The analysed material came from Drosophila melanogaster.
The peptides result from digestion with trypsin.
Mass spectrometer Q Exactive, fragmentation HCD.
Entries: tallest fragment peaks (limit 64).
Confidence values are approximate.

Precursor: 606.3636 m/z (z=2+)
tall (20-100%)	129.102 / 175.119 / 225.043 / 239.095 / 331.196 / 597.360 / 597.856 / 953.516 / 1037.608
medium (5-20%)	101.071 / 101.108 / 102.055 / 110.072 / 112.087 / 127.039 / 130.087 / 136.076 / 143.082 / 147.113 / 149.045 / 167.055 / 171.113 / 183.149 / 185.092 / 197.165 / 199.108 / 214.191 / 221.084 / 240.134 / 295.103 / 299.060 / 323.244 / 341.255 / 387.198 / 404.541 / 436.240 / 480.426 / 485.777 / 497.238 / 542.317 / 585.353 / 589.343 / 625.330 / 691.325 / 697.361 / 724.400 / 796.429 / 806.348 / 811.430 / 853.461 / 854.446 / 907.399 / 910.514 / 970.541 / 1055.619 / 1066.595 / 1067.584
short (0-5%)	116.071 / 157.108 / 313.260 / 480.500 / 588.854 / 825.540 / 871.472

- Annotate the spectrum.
  y1 175.119, y3 387.198, y7 871.472, y7²⁺ 436.240, y8 970.541, y8²⁺ 485.777, y9²⁺ 542.317, b3 341.255, b9 1037.608, y1-H2O 157.108, y7-H2O 853.461, y7-NH3 854.446, y8-NH3 953.516, y9-NH3 1066.595, b3-H2O 323.244, a1 101.108, a2 214.191, a3 313.260, p-H2O²⁺ 597.360, p-NH3²⁺ 597.856, Q immonium 101.071, R-NH3 immonium 112.087

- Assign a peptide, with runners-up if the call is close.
  KIVSQIRPDR, high, 99%

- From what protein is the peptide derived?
  ATP-dependent RNA helicase p62 (Rm62, P19109), residues 451 to 460; it is shared, with other genes numbering 1.

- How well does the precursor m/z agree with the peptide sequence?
  Calculation gives m/z 606.3646, hence an error of -1.6 ppm.

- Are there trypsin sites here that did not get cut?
  No cut occurred after K1, so the count is 1.

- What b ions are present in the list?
  b3 and b9.